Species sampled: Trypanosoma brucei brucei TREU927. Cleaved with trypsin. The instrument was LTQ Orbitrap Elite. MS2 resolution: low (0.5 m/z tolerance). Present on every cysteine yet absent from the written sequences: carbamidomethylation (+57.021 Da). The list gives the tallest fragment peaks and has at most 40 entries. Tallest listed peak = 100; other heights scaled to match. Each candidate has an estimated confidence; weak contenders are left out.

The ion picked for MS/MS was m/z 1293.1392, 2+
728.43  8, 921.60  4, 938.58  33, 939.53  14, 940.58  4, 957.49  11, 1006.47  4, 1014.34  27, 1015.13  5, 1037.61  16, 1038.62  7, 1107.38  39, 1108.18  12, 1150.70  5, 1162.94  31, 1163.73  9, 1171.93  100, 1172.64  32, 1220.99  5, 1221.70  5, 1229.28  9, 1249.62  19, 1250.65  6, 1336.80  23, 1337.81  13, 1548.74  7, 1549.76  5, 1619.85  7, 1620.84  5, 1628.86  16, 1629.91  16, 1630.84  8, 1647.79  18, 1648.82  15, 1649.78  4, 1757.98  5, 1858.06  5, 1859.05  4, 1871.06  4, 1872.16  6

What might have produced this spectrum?
AGDEGERLEYEWIVPLPQQAER, probability 99%

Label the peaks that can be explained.
728.43 (y6), 921.60 (y8-NH3), 938.58 (y8), 957.49 (b9), 1014.34 (y16++), 1037.61 (y9), 1038.62 (y9 isotope), 1107.38 (y18++), 1150.70 (y10), 1162.94 (y19-H2O++), 1171.93 (y19++), 1229.28 (y20++), 1249.62 (b11), 1250.65 (b11 isotope), 1336.80 (y11), 1337.81 (y11 isotope), 1548.74 (b13), 1549.76 (b13 isotope), 1619.85 (a14), 1628.86 (y13), 1629.91 (y13 isotope), 1647.79 (b14), 1648.82 (b14 isotope), 1757.98 (y14), 1858.06 (b16), 1859.05 (b16 isotope), 1871.06 (y15)

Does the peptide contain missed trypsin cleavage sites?
Yes, 1: after R7.